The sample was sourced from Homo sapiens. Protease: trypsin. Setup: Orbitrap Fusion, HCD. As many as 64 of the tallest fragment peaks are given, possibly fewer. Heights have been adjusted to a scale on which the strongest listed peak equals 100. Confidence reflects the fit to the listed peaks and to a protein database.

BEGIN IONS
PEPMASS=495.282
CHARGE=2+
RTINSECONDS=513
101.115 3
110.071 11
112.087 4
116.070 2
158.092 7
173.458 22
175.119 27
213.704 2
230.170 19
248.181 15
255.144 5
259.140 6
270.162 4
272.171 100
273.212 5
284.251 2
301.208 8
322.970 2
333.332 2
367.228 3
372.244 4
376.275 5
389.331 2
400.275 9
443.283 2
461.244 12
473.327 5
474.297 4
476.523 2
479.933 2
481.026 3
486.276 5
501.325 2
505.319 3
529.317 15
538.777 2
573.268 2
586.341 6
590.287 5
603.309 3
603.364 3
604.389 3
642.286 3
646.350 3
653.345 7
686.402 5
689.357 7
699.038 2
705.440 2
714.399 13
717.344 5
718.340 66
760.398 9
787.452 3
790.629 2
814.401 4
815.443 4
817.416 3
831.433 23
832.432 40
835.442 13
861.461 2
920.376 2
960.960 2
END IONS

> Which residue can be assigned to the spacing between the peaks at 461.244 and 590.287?
The gap amounts to 129.043; the matching residue is glutamate (E) at residue mass 129.043.

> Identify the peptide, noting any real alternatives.
(+229.16)-AVEGQTR
Estimated confidence: confident, 99%

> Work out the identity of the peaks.
y1 175.12 | whole tag 230.17 | b3 529.32 | b5 714.40 | y4 461.24 | b2 400.28 | b1 301.21 | y6 689.36 | y1-NH3 158.09 | y2-NH3 259.14 | b4 586.34 | y5 590.29 | precursor-H2O^2 486.28 | a1 273.21 | a5 686.40 | b6 815.44 | R-NH3 immonium 112.09 | a6 787.45 | a3 501.33 | y5-NH3 573.27

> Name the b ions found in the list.
b1, b2, b3, b4, b5 and b6.

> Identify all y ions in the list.
y1, y4, y5 and y6.

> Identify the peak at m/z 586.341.
The peak at m/z 586.341 is b4: the first 4 residues (AVEG), charge 1+.